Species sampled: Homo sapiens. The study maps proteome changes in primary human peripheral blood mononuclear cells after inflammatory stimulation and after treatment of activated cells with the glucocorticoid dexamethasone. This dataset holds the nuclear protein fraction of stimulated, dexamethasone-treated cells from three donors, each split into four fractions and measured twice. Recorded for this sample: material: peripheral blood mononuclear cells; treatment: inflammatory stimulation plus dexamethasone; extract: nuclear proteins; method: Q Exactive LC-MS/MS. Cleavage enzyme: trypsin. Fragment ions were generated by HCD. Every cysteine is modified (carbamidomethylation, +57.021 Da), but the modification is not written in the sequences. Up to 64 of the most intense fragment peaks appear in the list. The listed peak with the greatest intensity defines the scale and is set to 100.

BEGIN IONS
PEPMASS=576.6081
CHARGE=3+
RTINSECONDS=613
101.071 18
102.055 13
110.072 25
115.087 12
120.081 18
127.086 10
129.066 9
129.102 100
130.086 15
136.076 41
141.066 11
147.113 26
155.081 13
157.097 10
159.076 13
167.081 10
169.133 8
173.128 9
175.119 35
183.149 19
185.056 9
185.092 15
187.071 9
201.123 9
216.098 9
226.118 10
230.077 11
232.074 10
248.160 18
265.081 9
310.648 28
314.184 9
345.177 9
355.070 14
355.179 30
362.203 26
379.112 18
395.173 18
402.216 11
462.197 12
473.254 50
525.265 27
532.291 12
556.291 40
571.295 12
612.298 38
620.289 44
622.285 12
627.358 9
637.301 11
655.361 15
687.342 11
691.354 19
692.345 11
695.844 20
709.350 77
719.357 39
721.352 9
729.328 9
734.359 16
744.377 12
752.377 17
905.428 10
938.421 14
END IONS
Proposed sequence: KLCAM[Oxidation]VADNPSYNTK, 99%
Molecular formula: C72H118N20O25S2
Precursor mass error: +0.4 ppm
Interpreted peaks:
129.102: y1-H2O
130.086: y1-NH3
136.076: immonium Y
147.113: y1
157.097: int. PS-CO
159.076: int. AD-CO
167.081: int. PS-H2O
185.092: int. PS
187.071: int. AD
216.098: int. NT
230.077: int. DN
232.074: int. CA
248.160: y2
310.648: b5²⁺
345.177: y3-NH3
355.179: y6²⁺
362.203: y3
379.112: int. CAM[Oxidation]
402.216: b3
462.197: int. NPSY
473.254: b4
525.265: y4
556.291: b5-CH4SO
612.298: y5
620.289: b5
655.361: b6-CH4SO
709.350: y6
719.357: b6
905.428: b8
938.421: y8